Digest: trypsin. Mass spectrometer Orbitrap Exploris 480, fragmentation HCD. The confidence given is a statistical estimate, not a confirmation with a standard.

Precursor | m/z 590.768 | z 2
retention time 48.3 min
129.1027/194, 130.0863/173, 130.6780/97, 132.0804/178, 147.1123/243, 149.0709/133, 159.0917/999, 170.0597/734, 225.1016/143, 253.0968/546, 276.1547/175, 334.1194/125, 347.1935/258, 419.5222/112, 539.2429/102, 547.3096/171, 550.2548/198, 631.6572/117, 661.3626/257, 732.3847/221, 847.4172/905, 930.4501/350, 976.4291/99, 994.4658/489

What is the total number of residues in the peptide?
Peptide length = 10 residues.

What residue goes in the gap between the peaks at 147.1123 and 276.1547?
The spacing comes out at 129.0424. That corresponds to glutamate (E), residue mass 129.0426.

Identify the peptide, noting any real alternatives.
1. WM(ox)DANSLAEK: near certain

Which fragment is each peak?
y1-H2O = 129.1027 | y1-NH3 = 130.0863 | y1 = 147.1123 | imm W = 159.0917 | y2 = 276.1547 | b2 = 334.1194 | y3 = 347.1935 | y5 = 547.3096 | y6 = 661.3626 | y7 = 732.3847 | y8 = 847.4172 | y9-CH4SO = 930.4501 | y9-H2O = 976.4291 | y9 = 994.4658

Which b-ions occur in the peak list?
b2.

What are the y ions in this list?
y1, y2, y3, y5, y6, y7, y8 and y9.

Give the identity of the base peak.
Ion: imm W. m/z: 159.0917. Corresponds to the immonium ion of tryptophan.

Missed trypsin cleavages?
There are none.